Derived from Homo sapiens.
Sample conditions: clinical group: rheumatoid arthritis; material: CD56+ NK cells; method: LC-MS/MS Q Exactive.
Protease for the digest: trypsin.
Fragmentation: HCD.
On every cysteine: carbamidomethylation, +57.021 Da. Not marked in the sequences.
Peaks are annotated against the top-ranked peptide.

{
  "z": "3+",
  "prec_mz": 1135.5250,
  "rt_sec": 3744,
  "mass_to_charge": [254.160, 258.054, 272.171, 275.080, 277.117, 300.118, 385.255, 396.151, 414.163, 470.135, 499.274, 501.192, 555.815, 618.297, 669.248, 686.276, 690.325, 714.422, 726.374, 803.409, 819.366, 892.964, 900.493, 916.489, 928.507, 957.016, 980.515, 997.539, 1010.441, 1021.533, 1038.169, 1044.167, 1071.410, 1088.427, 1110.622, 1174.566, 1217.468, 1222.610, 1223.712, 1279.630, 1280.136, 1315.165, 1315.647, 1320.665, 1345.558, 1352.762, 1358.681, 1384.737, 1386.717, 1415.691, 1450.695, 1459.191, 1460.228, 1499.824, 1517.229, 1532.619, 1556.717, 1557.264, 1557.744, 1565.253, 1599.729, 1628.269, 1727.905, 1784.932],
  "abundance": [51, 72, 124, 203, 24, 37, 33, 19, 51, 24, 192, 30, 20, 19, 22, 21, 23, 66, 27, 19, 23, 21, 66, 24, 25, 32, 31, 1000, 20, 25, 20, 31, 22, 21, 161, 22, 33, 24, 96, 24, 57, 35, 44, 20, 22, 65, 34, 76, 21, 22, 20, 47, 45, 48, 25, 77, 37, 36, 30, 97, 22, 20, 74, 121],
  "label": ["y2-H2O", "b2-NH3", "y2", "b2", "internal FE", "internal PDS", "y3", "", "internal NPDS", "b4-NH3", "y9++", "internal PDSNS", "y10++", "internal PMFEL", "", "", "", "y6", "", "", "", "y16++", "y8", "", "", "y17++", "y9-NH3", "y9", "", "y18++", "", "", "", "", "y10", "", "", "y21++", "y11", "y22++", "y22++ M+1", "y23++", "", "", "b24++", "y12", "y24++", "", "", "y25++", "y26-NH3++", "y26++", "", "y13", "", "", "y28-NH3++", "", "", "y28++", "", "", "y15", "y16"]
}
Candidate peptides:
#1 CNPDSNSANCLEEKGPMFELLPGESNKIPR as its M+1 isotope - 90%
Modifications: only the fixed ones
Theoretical neutral mass: 3402.5643 Da
Bond coverage: 20 of 29
Organism: Homo sapiens
Observed mass: 3403.553 Da (M+1 peak)